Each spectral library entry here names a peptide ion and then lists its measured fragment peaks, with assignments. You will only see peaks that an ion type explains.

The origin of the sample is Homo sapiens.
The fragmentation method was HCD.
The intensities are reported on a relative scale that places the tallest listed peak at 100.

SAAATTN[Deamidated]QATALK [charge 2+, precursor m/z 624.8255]
• 130.087[2] y1-NH3
• 131.082[20] a2
• 143.082[5] internal AA
• 147.113[13] y1
• 159.077[44] b2
• 173.092[1] internal AT
• 212.104[2] b3-H2O
• 230.114[73] b3
• 244.130[4] internal AAT
• 260.197[8] y2
• 273.155[8] a4
• 283.141[5] b4-H2O
• 301.152[35] b4
• 331.235[9] y3
• 374.202[2] a5
• 384.188[14] b5-H2O
• 402.199[14] b5
• 432.281[11] y4
• 465.749[5] y9-H2O(2+)
• 474.756[12] y9(2+)
• 485.235[8] b6-H2O
• 501.269[8] y10-H2O(2+)
• 503.321[6] y5
• 510.274[4] y10(2+)
• 536.787[40] y11-H2O(2+)
• 545.792[13] y11(2+)
• 572.304[2] y12-H2O(2+)
• 581.310[4] y12(2+)
• 615.822[64] parent-H2O(2+)
• 618.277[2] b7
• 631.379[10] y6
• 746.407[32] y7
• 847.453[68] y8
• 930.491[2] y9-H2O
• 948.502[100] y9
• 971.450[4] b11-H2O
• 1001.533[6] y10-H2O
• 1019.540[52] y10
• 1072.557[2] y11-H2O
• 1090.579[28] y11
• 1102.534[1] b12
Match probability: 0.98

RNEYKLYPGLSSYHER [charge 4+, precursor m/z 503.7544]
• 110.071[17] H immonium
• 127.087[9] internal PG-CO
• 136.076[100] Y immonium
• 155.081[38] internal PG
• 175.119[33] y1
• 201.123[11] internal LS
• 221.113[6] y3(2+)
• 249.160[39] internal LY-CO
• 253.141[12] b2-H2O
• 268.165[22] internal PGL
• 271.152[5] b2
• 277.154[13] internal LY
• 292.165[5] internal YK
• 304.161[26] y2
• 355.200[4] internal PGLS
• 372.199[13] a3
• 389.677[12] y6(2+)
• 393.717[16] b6-H2O(2+)
• 400.194[67] b3
• 402.723[6] b6(2+)
• 441.220[70] y3
• 484.253[6] b7(2+)
• 523.257[60] y9(2+)
• 535.263[6] a4
• 561.293[12] b9(2+)
• 563.258[61] b4
• 604.283[38] y4
• 778.348[73] y6
• 804.435[16] b6
• 891.438[17] y7
• 948.454[31] y8
• 967.501[12] b7
• 1045.515[6] y9
Match probability: 0.99

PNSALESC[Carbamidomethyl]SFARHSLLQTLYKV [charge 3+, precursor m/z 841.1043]
• 184.109[20] a2
• 212.103[98] b2
• 246.181[58] y2
• 281.123[13] b3-H2O
• 292.165[46] internal YK
• 299.135[58] b3
• 352.163[23] b4-H2O
• 353.145[26] b4-NH3
• 370.172[35] b4
• 409.243[30] y3
• 455.263[9] a5
• 483.257[20] b5
• 522.336[13] y4
• 623.379[22] y5
• 835.100[17] parent-H2O(3+)
• 835.434[52] parent-NH3(3+)
• 885.938[39] b16(2+)
• 911.988[16] y15(2+)
• 949.960[18] b17(2+)
• 955.502[50] y16(2+)
• 991.486[44] b18-H2O(2+)
• 1000.493[23] b18(2+)
• 1011.518[17] y17-NH3(2+)
• 1020.025[83] y17(2+)
• 1048.023[20] b19-H2O(2+)
• 1048.521[35] b19-NH3(2+)
• 1057.038[28] b19(2+)
• 1076.572[73] y18(2+)
• 1112.078[29] y19(2+)
• 1112.588[52] y19(2+) iso1
• 1138.565[31] b20(2+)
• 1147.095[22] y20-NH3(2+)
• 1155.599[100] y20(2+)
• 1203.624[9] y21-H2O(2+)
• 1212.621[38] y21(2+)
• 1213.124[83] y21(2+) iso1
Match probability: 0.99

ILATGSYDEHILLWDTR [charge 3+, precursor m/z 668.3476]
• 110.071[6] H immonium
• 136.076[3] Y immonium
• 159.092[2] W immonium
• 173.093[6] internal AT
• 175.119[6] y1
• 185.129[5] internal LA
• 199.181[100] a2
• 227.176[66] b2
• 259.140[2] y2-NH3
• 267.110[3] internal EH
• 276.167[94] y2
• 298.214[7] b3
• 340.259[6] internal ILL
• 391.195[16] y3
• 527.297[5] y8(2+)
• 577.276[22] y4
• 649.333[4] y10(2+)
• 690.357[26] y5
• 730.866[7] y11(2+)
• 774.375[5] y12(2+)
• 774.880[5] y12(2+) iso1
• 802.890[25] y13(2+)
• 803.442[52] y6
• 844.411[5] y14-H2O(2+)
• 853.413[30] y14(2+)
• 879.930[16] y15-H2O(2+)
• 888.934[66] y15(2+)
• 916.530[22] y7
• 945.474[11] y16(2+)
• 1053.579[19] y8
• 1087.507[13] b10
• 1182.623[13] y9
• 1200.592[8] b11
• 1297.649[10] y10
• 1460.726[3] y11
Match probability: 0.99

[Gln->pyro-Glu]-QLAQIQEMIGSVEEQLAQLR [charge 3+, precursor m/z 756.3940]
• 175.119[33] y1
• 197.128[10] a2
• 200.103[51] internal AQ
• 225.123[7] b2
• 229.118[8] internal VE
• 240.098[10] internal QE-H2O
• 242.150[12] internal QI
• 258.109[29] internal QE
• 261.090[5] internal EM
• 268.166[24] a3
• 288.203[32] y2
• 296.161[37] b3
• 313.187[40] internal LAQ
• 353.182[7] internal IQE-H2O
• 371.193[19] internal IQE
• 373.171[6] internal GSVE
• 389.148[24] internal QEM
• 396.224[12] a4
• 416.262[45] y3
• 424.219[89] b4
• 487.299[100] y4
• 502.230[17] internal IQEM
• 509.308[16] a5
• 520.277[5] b5-NH3
• 537.304[51] b5
• 600.383[55] y5
• 665.362[14] b6
• 728.444[45] y6
• 777.380[10] b7-NH3
• 794.404[70] b7
• 839.473[7] y7-H2O
• 840.459[10] y7-NH3
• 856.941[6] y15-H2O(2+)
• 857.484[64] y7
• 925.445[17] b8
• 968.517[12] y8-H2O
• 986.526[90] y8
• 1038.534[9] b9
• 1085.592[19] y9
• 1172.632[15] y10
• 1211.642[9] y11-H2O
• 1229.649[59] y11
• 1342.733[13] y12
• 1473.773[7] y13
Match probability: 0.99

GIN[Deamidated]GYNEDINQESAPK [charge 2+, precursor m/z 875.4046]
• 129.102[21] y1-H2O
• 136.076[57] Y immonium
• 143.118[48] a2
• 147.113[7] y1
• 171.113[28] b2
• 226.083[14] internal NE-H2O
• 226.156[7] y2-H2O
• 229.118[8] internal IN[Deamidated]
• 244.093[8] internal NE
• 244.166[81] y2
• 286.140[19] b3
• 315.204[26] y3
• 336.120[19] internal N[Deamidated]GY
• 402.235[34] y4
• 531.279[24] y5
• 603.242[18] b6-NH3
• 659.336[16] y6
• 773.380[75] y7
• 866.894[8] parent-NH3(2+)
• 886.463[25] y8
• 1001.494[73] y9
• 1130.534[58] y10
• 1227.552[16] y11-NH3
• 1244.578[100] y11
• 1464.665[13] y13
• 1465.659[15] y13 iso1
• 1579.694[20] y14
Match probability: 0.99